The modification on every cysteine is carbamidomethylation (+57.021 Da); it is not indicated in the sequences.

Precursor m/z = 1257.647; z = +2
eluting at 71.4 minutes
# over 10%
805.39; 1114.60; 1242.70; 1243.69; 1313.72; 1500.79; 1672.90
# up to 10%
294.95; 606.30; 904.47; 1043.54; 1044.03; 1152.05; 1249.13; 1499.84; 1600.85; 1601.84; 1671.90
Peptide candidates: {"LVTDGGNWATWAKPIVAQSSWAR": "90%"}
Mods: none | Chemical formula: C115H172N32O32 | Calculated monoisotopic mass: 2513.2815 Da | Backbone bonds with an ion: 10 of 22 | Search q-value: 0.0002 | Taxon: Mycobacterium tuberculosis | Measured neutral mass: 2513.279 Da | Stretches of unproven order: L1-D4, G5-W8, P14-I15, A17-Q18, S19-R23
Assignments: y5 (606.30), y7 (805.39), y8 (904.47), y19^2+ (1043.54), y19^2+ isotope (1044.03), y10 (1114.60), y11 (1242.70), y11 isotope (1243.69), prec-NH3^2+ (1249.13), y12 (1313.72), y13 (1499.84), y14 (1600.85), y14 isotope (1601.84), y15 (1671.90)

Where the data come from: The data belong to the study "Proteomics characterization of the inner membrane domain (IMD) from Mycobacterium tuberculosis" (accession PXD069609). The sample was prepared from Mycobacterium tuberculosis TBR27. Protein digestion was performed with trypsin. Instrument: Q Exactive.